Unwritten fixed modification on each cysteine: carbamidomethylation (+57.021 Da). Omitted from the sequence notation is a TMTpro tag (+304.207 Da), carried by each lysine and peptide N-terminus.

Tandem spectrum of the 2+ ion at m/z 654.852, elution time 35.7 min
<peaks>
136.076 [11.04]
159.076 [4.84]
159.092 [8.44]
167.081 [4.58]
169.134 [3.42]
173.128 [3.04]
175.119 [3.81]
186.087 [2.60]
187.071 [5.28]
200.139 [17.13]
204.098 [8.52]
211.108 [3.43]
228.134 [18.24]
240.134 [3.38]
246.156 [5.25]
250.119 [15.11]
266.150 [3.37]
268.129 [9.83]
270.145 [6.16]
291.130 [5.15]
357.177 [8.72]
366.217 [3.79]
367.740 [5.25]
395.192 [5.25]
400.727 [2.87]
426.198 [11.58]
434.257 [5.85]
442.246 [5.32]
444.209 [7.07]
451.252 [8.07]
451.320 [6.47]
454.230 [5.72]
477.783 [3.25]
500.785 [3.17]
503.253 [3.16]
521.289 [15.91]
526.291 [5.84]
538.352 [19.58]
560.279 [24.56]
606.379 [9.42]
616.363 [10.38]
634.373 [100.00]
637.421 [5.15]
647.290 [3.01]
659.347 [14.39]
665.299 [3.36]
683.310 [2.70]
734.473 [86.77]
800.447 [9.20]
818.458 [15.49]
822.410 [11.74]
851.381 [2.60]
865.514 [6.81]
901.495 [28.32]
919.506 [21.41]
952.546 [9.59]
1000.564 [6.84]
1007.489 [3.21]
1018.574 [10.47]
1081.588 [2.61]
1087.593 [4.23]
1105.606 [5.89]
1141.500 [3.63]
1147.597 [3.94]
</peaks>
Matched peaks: 204.098: y2, 291.130: y3, 434.257: b1, 521.289: b2, 634.373: b3, 818.458: b5, 919.506: b6, 1018.574: b7, 1105.606: b8, 186.087: y2-18, 187.071: y2-17, 616.363: b3-18, 800.447: b5-18, 901.495: b6-18, 1000.564: b7-18, 1087.593: b8-18, 606.379: a3, 159.076: int SA
First choice: ESLPSTVSAN
P(correct): 99%
Calculated monoisotopic mass: 1307.6894 Da; Bond coverage: 7 of 9; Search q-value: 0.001; Protein match: Arf-GAP with coiled-coil, ANK repeat and PH domain-containing protein 2 (Acap2, Q6ZQK5); Protein's organism: Mus musculus; Precursor neutral mass: 1307.689 Da; Peptide ends: one end was not made by the enzyme; Order taken from the database: P4-S5, A9-N10

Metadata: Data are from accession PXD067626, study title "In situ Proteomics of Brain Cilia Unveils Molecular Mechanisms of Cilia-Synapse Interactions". Organism: Mus musculus. Conditions of this sample: extract: streptavidin-enriched biotinylated proteins; fraction: fraction 3. enzyme=trypsin. The technique used to fragment the peptides was HCD.